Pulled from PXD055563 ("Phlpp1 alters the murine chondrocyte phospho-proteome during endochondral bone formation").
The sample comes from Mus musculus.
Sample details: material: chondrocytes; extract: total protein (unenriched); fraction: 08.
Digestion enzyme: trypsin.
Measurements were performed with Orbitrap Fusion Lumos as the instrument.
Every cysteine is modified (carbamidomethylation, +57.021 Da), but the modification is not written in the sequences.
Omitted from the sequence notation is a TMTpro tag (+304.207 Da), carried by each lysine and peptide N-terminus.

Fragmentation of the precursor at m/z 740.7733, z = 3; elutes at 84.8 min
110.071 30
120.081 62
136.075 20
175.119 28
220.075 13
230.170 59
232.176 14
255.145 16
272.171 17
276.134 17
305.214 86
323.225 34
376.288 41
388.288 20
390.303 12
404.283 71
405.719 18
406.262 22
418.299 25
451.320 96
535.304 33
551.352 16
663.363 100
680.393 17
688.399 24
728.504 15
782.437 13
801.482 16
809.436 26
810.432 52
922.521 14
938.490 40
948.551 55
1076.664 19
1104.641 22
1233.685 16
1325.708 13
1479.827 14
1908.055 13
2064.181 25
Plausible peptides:
1) VFEELQATDKK (0.99)
PTMs: only the fixed ones
Calculated mass: 2219.2983 Da
Precursor mass error: -0.1 ppm
Share of listed intensity explained: 34%
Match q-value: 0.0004
Neutral mass: 2219.298 Da
Order taken from the database: Q6-K10
Fragment annotation: Imm-F = 120.081 | cleaved tag = 305.214 | a1 = 376.288 | b1 = 404.283 | y1 = 451.320 | b2 = 551.352 | b3 = 680.393 | b4 = 809.436 | b5 = 922.521